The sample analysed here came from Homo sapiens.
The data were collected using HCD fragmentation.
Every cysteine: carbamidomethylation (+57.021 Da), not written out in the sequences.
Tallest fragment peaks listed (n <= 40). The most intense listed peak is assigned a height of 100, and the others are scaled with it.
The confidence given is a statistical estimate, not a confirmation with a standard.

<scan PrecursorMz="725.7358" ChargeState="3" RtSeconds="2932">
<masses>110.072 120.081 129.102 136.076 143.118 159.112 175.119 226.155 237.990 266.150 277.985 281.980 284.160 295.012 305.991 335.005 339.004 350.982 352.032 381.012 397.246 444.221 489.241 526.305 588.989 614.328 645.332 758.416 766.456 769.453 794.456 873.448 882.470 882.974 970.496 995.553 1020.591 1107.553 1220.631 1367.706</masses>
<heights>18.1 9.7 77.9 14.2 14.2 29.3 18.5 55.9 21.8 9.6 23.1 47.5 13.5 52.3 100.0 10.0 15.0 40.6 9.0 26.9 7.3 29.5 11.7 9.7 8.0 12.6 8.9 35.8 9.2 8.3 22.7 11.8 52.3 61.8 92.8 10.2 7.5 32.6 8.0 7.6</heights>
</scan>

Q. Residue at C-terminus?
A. R = arginine.

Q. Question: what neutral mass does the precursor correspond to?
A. Using (m/z − 1.00728) × 3, the mass is 2174.186 Da.

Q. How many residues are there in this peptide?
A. Residues: 21.

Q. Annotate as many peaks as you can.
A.
y10+	970.496
y17++ isotope	882.974
y17++	882.470
y8+	758.416
y11+	1107.553
a2+	159.112
b15++	794.456
y1+	175.119
imm. H	110.072
b3+	284.160
y9+	873.448
y5+	489.241
imm. F	120.081
b3-H2O+	266.150
y7+	645.332
y12+	1220.631
y13+	1367.706
int PSVL	397.246

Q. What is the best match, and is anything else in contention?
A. SVPKPSVLFLHPDLGVGGAER
Match confidence: very high

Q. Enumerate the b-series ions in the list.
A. b3 and b15.

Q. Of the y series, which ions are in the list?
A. y1, y5, y7, y8, y9, y10, y11, y12, y13 and y17.

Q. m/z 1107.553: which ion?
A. The ion y11+ gives the peak at m/z 1107.553; it corresponds to the last 11 residues (HPDLGVGGAER), charge 1+.

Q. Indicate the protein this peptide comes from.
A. Alpha-1,3/1,6-mannosyltransferase ALG2 (ALG2, Q9H553), residues 11 to 31.